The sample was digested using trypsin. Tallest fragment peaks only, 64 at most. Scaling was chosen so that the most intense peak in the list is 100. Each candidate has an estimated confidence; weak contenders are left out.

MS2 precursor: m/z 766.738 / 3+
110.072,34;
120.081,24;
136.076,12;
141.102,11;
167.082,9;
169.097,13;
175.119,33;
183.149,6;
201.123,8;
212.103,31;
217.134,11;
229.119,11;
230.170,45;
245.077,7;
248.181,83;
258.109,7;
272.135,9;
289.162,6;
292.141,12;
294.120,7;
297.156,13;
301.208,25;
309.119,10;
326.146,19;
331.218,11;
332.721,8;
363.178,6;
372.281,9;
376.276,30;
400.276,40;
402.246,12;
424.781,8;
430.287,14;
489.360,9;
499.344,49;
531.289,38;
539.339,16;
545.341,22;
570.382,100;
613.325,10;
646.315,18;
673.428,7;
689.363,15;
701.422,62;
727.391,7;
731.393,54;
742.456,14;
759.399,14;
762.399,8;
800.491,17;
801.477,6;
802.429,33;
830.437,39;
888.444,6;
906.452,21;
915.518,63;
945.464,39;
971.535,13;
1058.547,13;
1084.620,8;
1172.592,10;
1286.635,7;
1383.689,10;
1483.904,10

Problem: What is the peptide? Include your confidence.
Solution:
#1 (+229.16)-AVVAMVDPNNLDALDELNR	confident, 99%

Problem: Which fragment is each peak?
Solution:
175.119  y1
201.123  internal LD-CO
212.103  internal PN
229.119  internal LD
230.170  cleaved tag
245.077  internal DE
272.135  y2-NH3
289.162  y2
301.208  b1
326.146  internal PNN
372.281  a2
400.276  b2
402.246  y3
499.344  b3
531.289  y4
570.382  b4
646.315  y5
673.428  a5
701.422  b5
759.399  y6
800.491  b6
830.437  y7
915.518  b7
945.464  y8
1058.547  y9
1172.592  y10
1286.635  y11
1383.689  y12

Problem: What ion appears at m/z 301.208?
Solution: m/z 301.208 is identified as b1, representing the first residue (A), charge 1+.

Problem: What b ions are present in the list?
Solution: b1, b2, b3, b4, b5, b6 and b7.